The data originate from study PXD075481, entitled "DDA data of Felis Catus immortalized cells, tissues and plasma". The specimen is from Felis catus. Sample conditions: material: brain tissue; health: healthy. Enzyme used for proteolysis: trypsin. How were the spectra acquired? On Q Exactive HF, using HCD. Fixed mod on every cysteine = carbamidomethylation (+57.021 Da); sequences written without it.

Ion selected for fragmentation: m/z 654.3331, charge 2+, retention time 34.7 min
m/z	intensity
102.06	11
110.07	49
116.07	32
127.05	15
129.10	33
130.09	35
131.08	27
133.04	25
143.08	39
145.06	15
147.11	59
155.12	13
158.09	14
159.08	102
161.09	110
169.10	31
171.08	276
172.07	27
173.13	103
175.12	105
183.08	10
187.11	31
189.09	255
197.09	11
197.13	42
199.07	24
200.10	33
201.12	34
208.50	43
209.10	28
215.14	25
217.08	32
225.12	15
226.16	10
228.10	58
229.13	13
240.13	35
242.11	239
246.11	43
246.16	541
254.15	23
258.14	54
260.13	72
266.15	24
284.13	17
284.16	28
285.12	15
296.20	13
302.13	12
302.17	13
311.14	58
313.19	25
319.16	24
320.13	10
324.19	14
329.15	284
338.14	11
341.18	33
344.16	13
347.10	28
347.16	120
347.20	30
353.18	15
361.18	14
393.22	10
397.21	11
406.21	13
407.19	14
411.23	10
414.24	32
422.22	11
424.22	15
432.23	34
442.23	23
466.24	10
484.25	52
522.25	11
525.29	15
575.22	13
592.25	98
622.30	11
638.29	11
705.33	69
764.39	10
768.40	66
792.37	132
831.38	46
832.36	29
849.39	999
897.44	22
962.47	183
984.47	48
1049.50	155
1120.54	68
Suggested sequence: (-17.03)-QLVSEGNIHAEK, 90%
PTMs: cyclisation to pyroglutamate on the N-terminus; Mass error: -0.1 ppm; Share of listed intensity explained: 10%; Protein: Spectrin beta chain (SPTBN2, A0ABI8ASC8); Location: 1261-1272; Organism: Felis catus; Precursor neutral mass: 1306.652 Da; Stretches of unproven order: Q1-L2, G6-I8, A10-E11
Labelled peaks:
102.06 → immonium E
110.07 → immonium H
129.10 → y1-H2O
130.09 → y1-NH3
147.11 → y1
197.13 → a2
225.12 → b2
258.14 → y2-H2O
296.20 → a3
324.19 → b3
347.20 → y3
393.22 → b4-H2O
411.23 → b4
466.24 → y4-H2O
484.25 → y4
522.25 → b5-H2O
768.40 → y7
897.44 → y8
984.47 → y9
Further peaks fit a co-eluting peptide: TSASIGSLCADAR, charge 2, m/z 654.81; its peaks: y1 175.12, b2 189.09, y2 246.16, b3 260.13, b4 347.16, y3 361.18, y5 592.25, y6 705.33, y7 792.37, y8 849.39, y9 962.47, y10 1049.50, y11 1120.54